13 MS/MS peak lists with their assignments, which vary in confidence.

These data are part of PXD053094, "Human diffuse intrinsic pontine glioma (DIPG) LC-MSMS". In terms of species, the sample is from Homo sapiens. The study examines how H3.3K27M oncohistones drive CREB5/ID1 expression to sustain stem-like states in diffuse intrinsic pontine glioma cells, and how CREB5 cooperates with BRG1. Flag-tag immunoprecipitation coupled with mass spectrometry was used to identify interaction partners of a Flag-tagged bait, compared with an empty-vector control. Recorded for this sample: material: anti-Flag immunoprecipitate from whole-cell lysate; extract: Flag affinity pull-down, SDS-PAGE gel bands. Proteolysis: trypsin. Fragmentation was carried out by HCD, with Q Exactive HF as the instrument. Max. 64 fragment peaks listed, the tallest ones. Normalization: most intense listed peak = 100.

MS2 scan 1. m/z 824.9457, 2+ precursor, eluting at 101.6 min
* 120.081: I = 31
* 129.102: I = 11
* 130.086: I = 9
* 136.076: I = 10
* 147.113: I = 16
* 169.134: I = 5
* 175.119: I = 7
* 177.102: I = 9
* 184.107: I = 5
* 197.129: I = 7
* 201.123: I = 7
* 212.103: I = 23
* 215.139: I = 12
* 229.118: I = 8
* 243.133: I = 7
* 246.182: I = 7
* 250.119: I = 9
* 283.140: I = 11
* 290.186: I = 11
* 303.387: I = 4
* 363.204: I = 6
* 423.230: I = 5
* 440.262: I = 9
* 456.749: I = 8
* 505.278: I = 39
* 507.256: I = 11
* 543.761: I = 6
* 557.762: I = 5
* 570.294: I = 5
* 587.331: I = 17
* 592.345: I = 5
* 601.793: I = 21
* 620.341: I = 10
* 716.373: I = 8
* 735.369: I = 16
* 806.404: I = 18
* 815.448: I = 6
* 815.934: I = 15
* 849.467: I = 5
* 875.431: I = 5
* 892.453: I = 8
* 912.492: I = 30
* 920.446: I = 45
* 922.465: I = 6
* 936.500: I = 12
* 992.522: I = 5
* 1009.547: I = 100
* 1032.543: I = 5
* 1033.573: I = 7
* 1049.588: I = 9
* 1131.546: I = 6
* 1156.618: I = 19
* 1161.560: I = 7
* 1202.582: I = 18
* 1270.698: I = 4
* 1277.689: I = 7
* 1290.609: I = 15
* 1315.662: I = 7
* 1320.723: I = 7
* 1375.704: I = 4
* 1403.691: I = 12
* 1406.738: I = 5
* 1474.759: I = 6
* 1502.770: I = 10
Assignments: y1 at 147.113; y2 at 246.182; y7 at 849.467; y8 at 936.500; y9 at 1049.588; y11 at 1277.689; y12 at 1406.738; b2 at 243.133; b10 at 1161.560; b11 at 1290.609; b12 at 1403.691; b13 at 1502.770; y1-H2O at 129.102; y1-NH3 at 130.086; y9-NH3 at 1032.543; b9-H2O at 992.522; a2 at 215.139; a12 at 1375.704; a13 at 1474.759; prec-H2O 2+ at 815.934
Sequence: ELEDLLSPLEELVK plus a sodium ion in place of a proton (+21.982 Da), site not determined, high
Observed mass: 1647.877 Da

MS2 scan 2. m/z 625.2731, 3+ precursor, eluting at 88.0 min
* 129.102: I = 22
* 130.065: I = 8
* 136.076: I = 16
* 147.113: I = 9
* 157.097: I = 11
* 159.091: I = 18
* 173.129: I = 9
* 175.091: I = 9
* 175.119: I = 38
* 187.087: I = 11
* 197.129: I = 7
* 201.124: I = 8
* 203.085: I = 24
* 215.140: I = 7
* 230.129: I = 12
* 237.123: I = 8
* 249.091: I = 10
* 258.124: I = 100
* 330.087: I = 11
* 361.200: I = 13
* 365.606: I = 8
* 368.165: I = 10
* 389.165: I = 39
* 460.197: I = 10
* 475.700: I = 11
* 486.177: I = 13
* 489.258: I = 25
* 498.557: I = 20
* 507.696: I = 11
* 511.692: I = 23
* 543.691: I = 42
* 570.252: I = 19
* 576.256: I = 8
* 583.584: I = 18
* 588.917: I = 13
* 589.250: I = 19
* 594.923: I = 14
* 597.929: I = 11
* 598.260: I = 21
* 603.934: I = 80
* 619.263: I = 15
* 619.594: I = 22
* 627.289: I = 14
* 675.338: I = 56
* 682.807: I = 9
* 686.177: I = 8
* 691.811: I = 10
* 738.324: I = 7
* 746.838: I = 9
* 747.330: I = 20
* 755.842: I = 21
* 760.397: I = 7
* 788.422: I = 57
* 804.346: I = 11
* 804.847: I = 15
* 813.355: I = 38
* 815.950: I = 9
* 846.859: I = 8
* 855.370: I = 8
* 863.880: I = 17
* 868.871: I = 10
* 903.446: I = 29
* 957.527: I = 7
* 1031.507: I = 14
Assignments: y1 at 175.119; y2 at 361.200; y3 at 489.258; y4 at 675.338; y5 at 788.422; y6 at 903.446; y7 at 1031.507; y10 2+ at 691.811; y11 2+ at 755.842; y12 2+ at 813.355; y13 2+ at 863.880; y13 3+ at 576.256; b2 at 249.091; y10-H2O 2+ at 682.807; y11-H2O 2+ at 746.838; y11-NH3 2+ at 747.330; y12-H2O 2+ at 804.346; y12-NH3 2+ at 804.847; y13-NH3 2+ at 855.370; prec-CH4SO 3+ at 603.934; prec-H2O 3+ at 619.263; prec-NH3 3+ at 619.594; immonium W at 159.091
Sequence: M[Oxidation]TDQEAIQDLWQWR + a potassium ion in place of a proton (+37.956 Da) (site open), high
Observed mass: 1872.797 Da

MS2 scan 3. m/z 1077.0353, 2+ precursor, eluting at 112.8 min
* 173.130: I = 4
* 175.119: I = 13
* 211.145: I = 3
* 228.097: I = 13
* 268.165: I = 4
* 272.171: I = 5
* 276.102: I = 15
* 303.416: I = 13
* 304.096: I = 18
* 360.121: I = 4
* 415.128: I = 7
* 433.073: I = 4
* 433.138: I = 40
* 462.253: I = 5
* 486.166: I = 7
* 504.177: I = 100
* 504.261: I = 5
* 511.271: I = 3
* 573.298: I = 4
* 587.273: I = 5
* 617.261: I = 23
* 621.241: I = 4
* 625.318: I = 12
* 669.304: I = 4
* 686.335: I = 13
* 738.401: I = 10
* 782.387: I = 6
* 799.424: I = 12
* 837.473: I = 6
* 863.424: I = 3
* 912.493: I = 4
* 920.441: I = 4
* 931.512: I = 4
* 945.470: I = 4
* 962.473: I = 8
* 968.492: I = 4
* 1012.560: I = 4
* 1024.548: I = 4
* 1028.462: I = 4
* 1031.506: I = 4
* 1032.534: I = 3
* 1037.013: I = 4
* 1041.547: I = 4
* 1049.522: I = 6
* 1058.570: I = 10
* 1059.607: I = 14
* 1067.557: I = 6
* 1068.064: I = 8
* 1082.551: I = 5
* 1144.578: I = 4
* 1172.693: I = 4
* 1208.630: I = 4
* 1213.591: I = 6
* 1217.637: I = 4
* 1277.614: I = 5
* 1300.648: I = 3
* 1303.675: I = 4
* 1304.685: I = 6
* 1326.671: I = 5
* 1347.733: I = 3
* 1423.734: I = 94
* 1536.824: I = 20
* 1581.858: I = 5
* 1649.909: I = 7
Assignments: y4 at 462.253; y5 at 625.318; y6 at 738.401; y7 at 837.473; y9 at 1082.551; y10 at 1213.591; y11 at 1326.671; y12 at 1423.734; y13 at 1536.824; y14 at 1649.909; b2 at 304.096; b3 at 433.138; b4 at 504.177; b5 at 617.261; b3-H2O at 415.128; b4-H2O at 486.166; a2 at 276.102; int(LP) at 211.145; int(PLMNMV) at 686.335
Sequence: [Carbamidomethyl]-DMEALLPLMNMVIYSIDK, moderate
Observed mass: 2152.056 Da

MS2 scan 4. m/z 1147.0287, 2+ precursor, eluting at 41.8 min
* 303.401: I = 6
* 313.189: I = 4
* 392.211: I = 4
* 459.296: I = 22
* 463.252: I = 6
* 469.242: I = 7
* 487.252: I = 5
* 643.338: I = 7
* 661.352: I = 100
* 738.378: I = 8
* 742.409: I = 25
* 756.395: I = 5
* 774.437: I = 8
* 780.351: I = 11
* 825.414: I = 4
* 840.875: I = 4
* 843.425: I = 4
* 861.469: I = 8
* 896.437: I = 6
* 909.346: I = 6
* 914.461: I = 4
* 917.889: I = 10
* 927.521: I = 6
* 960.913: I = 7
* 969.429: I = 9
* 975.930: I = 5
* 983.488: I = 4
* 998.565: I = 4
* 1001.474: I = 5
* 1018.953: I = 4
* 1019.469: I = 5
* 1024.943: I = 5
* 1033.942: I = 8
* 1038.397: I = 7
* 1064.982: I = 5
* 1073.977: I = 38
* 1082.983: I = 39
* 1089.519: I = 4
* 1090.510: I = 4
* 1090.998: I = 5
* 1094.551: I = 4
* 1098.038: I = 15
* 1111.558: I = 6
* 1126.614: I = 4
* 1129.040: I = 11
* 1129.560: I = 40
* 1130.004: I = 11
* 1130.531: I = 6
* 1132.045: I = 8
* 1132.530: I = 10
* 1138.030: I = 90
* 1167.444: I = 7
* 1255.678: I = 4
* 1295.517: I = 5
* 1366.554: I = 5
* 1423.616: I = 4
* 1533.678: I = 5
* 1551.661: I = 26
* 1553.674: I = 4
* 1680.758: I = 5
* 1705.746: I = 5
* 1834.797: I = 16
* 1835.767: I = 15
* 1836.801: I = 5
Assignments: y4 at 459.296; y7 at 742.409; y9 at 927.521; y10 at 998.565; y11 at 1126.614; y12 at 1255.678; y15 at 1680.758; y15 2+ at 840.875; y17 2+ at 969.429; y18 2+ at 1033.942; b7 at 909.346; b8 at 1038.397; b9 at 1167.444; b10 at 1295.517; b11 at 1366.554; b13 at 1551.661; b15 at 1705.746; b16 at 1834.797; b16 2+ at 917.889; b19 2+ at 1073.977; y17-NH3 2+ at 960.913; y18-H2O 2+ at 1024.943; b19-H2O 2+ at 1064.982; prec-H2O 2+ at 1138.030; int(PSK) at 313.189
Sequence: ILEQEEEEEQAGKPGEPSKK with a calcium ion in place of two protons (+37.947 Da) (unlocalised), high
Observed mass: 2292.043 Da

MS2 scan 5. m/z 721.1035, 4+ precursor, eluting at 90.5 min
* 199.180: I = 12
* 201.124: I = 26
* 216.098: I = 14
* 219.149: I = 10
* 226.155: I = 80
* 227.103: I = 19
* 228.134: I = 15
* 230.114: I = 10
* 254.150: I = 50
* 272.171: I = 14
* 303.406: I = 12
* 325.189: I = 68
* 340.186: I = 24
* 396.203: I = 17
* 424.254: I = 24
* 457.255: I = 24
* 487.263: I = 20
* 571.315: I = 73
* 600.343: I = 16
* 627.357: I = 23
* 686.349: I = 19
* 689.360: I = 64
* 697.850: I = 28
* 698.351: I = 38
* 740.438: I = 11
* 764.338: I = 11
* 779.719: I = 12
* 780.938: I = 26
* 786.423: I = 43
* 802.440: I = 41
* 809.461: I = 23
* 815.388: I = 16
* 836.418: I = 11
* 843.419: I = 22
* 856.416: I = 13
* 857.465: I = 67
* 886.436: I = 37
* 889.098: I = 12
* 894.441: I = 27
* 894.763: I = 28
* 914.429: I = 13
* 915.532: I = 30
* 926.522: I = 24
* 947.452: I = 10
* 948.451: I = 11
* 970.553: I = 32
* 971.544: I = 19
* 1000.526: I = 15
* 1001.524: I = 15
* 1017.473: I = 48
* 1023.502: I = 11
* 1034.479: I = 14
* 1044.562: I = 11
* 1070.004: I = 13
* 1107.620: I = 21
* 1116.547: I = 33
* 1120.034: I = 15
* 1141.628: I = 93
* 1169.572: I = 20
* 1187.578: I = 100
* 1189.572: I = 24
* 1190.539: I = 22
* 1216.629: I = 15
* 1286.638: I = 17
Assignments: none
Sequence: no reliable match
Observed mass: 2880.385 Da

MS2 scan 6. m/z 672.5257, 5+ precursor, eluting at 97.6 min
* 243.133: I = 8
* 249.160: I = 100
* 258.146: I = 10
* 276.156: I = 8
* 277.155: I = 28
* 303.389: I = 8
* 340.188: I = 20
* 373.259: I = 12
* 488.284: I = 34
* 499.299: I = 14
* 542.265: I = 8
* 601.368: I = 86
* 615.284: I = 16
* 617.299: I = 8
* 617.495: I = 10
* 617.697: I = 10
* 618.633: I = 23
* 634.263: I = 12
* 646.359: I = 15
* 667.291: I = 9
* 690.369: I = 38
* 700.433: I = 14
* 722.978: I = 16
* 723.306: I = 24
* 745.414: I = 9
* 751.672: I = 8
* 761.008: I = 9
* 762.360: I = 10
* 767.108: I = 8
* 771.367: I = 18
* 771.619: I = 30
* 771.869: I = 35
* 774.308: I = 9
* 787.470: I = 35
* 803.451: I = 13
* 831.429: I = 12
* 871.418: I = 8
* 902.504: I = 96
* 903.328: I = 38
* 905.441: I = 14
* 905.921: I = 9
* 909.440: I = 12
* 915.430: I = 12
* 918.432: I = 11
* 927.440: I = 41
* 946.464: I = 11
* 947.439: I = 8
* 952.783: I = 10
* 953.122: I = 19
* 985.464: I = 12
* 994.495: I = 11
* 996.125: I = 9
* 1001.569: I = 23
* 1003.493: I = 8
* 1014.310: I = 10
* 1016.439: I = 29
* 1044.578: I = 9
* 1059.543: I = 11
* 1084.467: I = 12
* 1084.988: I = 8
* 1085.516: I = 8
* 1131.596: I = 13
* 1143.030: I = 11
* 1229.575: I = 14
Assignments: none
Sequence: no confident match
Observed mass: 3357.592 Da

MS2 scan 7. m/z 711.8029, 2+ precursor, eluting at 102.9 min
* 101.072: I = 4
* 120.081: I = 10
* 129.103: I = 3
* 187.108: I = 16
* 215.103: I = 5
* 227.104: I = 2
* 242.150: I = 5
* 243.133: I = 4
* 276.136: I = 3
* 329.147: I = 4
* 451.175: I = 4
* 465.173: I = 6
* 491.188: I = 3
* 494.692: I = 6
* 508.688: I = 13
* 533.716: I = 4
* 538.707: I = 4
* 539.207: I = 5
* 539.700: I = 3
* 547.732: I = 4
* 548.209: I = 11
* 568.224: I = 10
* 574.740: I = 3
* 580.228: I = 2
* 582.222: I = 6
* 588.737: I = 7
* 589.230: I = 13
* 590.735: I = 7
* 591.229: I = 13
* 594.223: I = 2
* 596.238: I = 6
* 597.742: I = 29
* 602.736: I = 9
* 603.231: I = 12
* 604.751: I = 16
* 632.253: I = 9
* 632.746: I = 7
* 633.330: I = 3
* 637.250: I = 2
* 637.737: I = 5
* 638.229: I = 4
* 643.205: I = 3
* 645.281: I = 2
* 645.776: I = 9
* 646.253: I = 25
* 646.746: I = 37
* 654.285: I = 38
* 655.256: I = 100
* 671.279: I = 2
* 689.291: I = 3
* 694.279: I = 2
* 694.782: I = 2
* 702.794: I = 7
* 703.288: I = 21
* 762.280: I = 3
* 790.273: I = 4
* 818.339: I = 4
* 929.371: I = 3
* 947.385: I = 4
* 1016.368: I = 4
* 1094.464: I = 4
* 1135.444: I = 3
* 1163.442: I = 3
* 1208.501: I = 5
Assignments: y5 at 633.330; y7 at 947.385; y8 at 1094.464; y9 at 1208.501; b2 at 215.103; b3 at 329.147; b5 at 643.205; b6 at 790.273; b8 at 1016.368; b9 at 1163.442; y2-H2O at 242.150; y2-NH3 at 243.133; y7-H2O at 929.371; a2 at 187.108; a6 at 762.280; a9 at 1135.444; prec-H2O 2+ at 702.794; prec-NH3 2+ at 703.288; immonium Q at 101.072; immonium F at 120.081
Sequence: DVNFEFPEFQL plus a potassium ion in place of a proton (+37.956 Da), site not determined, moderate
Observed mass: 1421.591 Da

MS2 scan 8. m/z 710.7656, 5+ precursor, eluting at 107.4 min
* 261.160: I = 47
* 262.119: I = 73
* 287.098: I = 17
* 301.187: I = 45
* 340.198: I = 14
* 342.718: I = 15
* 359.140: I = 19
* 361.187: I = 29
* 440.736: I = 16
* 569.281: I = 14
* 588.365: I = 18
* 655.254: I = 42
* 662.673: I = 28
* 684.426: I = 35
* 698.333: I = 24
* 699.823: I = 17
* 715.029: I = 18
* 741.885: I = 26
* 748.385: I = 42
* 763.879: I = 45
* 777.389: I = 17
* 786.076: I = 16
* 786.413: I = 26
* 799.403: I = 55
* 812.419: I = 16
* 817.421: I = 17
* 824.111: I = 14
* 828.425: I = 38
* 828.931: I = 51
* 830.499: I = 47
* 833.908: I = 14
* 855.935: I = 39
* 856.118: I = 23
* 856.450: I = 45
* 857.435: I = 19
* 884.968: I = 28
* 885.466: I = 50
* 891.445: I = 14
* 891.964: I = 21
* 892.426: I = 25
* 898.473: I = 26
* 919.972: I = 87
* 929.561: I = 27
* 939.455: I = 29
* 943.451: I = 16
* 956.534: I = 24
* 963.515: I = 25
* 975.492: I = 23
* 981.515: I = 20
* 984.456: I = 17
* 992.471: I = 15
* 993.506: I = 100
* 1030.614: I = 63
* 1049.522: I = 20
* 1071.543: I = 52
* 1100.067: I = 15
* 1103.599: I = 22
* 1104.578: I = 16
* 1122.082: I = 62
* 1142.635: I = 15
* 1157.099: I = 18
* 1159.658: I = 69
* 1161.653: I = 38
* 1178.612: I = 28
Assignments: none
Sequence: unknown
Observed mass: 3548.792 Da

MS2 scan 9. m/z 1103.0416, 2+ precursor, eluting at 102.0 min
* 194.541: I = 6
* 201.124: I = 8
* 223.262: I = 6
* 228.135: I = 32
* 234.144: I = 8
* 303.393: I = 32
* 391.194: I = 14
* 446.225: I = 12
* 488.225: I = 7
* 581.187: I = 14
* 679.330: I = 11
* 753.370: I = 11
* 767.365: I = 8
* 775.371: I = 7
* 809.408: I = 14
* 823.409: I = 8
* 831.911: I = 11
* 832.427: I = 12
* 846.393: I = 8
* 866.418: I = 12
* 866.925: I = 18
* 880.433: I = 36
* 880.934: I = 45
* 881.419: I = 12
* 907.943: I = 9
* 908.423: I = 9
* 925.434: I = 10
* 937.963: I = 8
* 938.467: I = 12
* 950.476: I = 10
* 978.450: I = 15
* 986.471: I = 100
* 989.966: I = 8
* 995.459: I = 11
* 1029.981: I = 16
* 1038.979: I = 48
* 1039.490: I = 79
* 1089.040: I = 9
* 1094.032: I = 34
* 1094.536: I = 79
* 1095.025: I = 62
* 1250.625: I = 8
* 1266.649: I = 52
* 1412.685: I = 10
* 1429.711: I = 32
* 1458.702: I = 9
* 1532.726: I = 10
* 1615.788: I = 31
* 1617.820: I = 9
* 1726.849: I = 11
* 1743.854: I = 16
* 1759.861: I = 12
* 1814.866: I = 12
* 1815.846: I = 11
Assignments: none
Sequence: unassigned
Observed mass: 2204.069 Da

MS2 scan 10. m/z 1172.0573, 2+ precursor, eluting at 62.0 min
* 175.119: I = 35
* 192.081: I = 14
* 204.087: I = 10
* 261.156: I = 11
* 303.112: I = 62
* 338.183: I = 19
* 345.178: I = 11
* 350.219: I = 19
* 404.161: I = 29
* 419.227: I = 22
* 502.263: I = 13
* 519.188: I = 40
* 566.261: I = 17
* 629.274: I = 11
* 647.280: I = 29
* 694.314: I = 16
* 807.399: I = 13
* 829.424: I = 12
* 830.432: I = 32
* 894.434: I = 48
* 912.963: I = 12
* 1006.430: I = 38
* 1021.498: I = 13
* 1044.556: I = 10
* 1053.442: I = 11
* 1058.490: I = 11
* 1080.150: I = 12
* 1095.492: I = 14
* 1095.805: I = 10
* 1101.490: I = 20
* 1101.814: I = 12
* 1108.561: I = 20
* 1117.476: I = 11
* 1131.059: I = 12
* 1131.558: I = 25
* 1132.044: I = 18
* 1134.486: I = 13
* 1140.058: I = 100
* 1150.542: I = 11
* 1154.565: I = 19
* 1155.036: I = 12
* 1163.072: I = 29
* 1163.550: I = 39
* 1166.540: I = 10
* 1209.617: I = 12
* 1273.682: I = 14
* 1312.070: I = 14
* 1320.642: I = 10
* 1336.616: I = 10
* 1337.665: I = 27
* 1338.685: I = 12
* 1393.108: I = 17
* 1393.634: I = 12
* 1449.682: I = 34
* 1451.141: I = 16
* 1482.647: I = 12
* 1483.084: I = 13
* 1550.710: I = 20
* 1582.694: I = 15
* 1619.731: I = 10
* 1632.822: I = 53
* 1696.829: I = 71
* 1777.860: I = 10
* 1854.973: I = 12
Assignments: y2 at 261.156; y4 at 419.227; y5 at 566.261; y6 at 694.314; y7 at 807.399; y8 at 894.434; y10 at 1108.561; y11 at 1209.617; y12 at 1337.665; y15 at 1696.829; y16 2+ at 912.963; b2 at 303.112; b3 at 404.161; b4 at 519.188; b5 at 647.280; b8 at 1006.430; b9 at 1134.486; b12 at 1449.682; b15 at 1777.860; y3-NH3 at 345.178; y5-CH4SO at 502.263; y8-CH4SO at 830.432; y12-CH4SO at 1273.682; y12-NH3 at 1320.642; y15-CH4SO at 1632.822; b5-H2O at 629.274; b9-NH3 at 1117.476; prec-CH4SO 2+ at 1140.058; prec-NH3 2+ at 1163.550
Sequence: [Carbamyl]-MQTDKPFDQTTISLQM[Oxidation]GTNK, high
Monoisotopic mass: 2342.0882 Da
Observed mass: 2342.100 Da

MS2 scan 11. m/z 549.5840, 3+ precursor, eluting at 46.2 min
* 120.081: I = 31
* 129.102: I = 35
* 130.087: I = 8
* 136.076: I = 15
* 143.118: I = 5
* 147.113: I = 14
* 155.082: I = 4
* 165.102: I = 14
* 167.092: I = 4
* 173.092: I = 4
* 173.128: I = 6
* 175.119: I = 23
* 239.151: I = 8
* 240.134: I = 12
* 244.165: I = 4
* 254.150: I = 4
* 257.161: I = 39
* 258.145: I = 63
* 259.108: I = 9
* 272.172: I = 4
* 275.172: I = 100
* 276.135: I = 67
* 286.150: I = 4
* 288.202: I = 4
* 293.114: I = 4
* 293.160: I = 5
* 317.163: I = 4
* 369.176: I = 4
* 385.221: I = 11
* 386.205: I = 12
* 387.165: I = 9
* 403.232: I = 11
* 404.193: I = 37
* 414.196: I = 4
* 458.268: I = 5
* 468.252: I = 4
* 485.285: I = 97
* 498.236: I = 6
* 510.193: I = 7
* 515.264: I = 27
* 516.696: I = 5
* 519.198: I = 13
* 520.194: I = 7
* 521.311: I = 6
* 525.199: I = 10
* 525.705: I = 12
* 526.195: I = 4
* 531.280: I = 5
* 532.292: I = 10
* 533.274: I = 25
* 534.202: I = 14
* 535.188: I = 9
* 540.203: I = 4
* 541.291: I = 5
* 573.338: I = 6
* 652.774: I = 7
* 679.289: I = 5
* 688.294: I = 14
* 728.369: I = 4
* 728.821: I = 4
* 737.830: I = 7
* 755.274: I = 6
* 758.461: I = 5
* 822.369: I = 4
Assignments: y1 at 175.119; y2 at 272.172; y5 2+ at 317.163; y12 2+ at 652.774; y14 2+ at 737.830; b2 at 173.092; b14 2+ at 688.294; y14-H2O 2+ at 728.821; b2-H2O at 155.082; b3-H2O at 254.150; b14-H2O 2+ at 679.289; a3 at 244.165; immonium F at 120.081
Sequence: ATVAAFAASEGHSHPR + a calcium ion in place of two protons (+37.947 Da) (site open), very low
Observed mass: 1645.730 Da

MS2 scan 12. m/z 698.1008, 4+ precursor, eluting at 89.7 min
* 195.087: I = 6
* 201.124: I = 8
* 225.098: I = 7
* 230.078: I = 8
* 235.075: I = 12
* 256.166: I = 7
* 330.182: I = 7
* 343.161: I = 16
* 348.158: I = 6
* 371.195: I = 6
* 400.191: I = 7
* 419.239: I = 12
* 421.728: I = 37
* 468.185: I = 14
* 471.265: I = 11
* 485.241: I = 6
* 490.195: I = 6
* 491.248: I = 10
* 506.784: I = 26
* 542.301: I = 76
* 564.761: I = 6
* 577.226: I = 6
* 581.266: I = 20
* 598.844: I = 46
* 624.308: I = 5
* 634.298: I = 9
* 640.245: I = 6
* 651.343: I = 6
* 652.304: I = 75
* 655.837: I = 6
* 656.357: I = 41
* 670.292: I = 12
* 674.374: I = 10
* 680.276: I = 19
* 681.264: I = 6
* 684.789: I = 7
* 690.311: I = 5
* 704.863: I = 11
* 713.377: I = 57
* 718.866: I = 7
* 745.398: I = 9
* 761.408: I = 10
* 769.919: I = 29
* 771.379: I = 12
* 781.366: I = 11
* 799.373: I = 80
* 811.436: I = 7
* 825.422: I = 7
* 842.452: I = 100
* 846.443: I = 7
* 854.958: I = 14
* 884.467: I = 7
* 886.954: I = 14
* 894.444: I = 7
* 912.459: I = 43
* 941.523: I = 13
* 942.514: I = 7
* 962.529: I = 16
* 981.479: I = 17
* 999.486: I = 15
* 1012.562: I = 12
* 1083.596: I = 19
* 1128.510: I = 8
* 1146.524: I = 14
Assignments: b2 at 225.098; b4 at 468.185; b5 at 581.266; b6 at 652.304; b7 at 799.373; b7 2+ at 400.191; b8 at 912.459; b9 at 999.486; b10 at 1146.524; y17-H2O 2+ at 886.954; b6-H2O at 634.298; b7-H2O at 781.366; b8-H2O at 894.444; b9-H2O at 981.479; b9-H2O 2+ at 491.248; b10-H2O at 1128.510; b10-H2O 2+ at 564.761; a6 at 624.308; a7 at 771.379; a8 at 884.467; int(IAA) at 256.166; int(LND) at 343.161; int(LSM[Oxidation]) at 348.158; int(DIAA) at 371.195; int(M[Oxidation]LND) at 490.195
Sequence: HSQDLAFLSM[Oxidation]LNDIAAVPATAMPFRG, high
Monoisotopic mass: 2788.3677 Da
Observed mass: 2788.374 Da

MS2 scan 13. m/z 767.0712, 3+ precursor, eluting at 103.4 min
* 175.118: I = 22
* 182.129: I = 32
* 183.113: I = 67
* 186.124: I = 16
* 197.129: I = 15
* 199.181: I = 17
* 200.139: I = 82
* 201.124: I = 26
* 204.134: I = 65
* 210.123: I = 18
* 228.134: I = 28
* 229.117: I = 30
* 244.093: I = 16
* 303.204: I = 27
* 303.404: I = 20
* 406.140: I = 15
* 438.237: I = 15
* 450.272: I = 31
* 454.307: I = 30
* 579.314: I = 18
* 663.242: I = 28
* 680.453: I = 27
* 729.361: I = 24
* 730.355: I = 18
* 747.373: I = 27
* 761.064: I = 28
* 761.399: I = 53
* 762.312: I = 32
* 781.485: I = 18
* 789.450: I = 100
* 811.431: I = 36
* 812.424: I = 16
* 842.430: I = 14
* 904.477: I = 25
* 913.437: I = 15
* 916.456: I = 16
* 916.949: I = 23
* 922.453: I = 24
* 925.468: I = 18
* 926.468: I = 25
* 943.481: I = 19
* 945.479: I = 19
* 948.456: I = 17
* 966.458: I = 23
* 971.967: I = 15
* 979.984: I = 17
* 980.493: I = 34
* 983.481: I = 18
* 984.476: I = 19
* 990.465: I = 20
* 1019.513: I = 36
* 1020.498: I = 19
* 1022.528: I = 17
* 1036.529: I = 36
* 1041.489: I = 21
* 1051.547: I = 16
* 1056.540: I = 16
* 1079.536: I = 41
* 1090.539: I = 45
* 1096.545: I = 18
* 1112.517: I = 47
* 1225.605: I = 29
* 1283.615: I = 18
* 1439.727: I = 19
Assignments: y2 at 204.134; y3 at 303.204; y4 at 450.272; y5 at 579.314; y7 at 789.450; y8 at 904.477; y9 at 1041.489; y10 at 1112.517; y11 at 1225.605; y13 at 1439.727; y17 2+ at 979.984; y18 2+ at 1036.529; b2 at 228.134; b6 at 747.373; y2-H2O at 186.124; b2-H2O at 210.123; b4-H2O at 438.237; b6-H2O at 729.361; b7-H2O at 842.430; b8-H2O at 943.481; a2 at 200.139; prec-H2O 3+ at 761.064; prec-NH3 3+ at 761.399; int(LD-CO) at 201.124; int(LD) at 229.117; int(DQ) at 244.093; y17 2+ M+1 at 980.493
Sequence: QVLDQYLTLLADDPLEFVGK plus a sodium ion in place of a proton (+21.982 Da), site not determined, high
Observed mass: 2298.192 Da